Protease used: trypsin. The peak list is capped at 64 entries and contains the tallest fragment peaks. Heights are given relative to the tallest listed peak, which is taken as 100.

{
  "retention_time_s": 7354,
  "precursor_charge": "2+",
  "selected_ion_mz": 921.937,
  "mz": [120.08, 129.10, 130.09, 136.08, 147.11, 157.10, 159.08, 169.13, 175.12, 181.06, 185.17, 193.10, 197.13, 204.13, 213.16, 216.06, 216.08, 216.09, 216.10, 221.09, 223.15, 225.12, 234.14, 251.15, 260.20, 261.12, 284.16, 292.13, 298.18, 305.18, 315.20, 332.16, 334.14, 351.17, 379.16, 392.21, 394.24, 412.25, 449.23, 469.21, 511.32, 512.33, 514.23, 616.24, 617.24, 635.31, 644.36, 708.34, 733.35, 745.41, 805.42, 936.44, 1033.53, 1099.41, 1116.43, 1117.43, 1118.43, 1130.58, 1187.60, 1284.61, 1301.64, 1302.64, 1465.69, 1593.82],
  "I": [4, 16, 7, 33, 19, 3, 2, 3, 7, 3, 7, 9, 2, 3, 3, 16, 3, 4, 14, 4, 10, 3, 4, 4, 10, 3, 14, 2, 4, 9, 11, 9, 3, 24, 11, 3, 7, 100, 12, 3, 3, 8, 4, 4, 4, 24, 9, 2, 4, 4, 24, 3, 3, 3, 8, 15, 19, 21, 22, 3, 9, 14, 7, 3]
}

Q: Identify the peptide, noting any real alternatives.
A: {"SAGYYNGPIDGIWGSASK": "very high"}

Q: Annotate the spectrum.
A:
* 136.08 = imm Y
* 351.17 = a4
* 635.31 = y6
* 805.42 = y8
* 1187.60 = y12
* 1130.58 = y11
* 147.11 = y1
* 129.10 = y1-H2O
* 1302.64 = y13 iso1
* 216.10 = b3
* 449.23 = y5
* 379.16 = b4
* 1301.64 = y13
* 305.18 = y3
* 130.09 = y1-NH3
* 234.14 = y2
* 1033.53 = y10
* 392.21 = y4
* 1284.61 = y13-NH3
* 292.13 = int AGY
* 159.08 = b2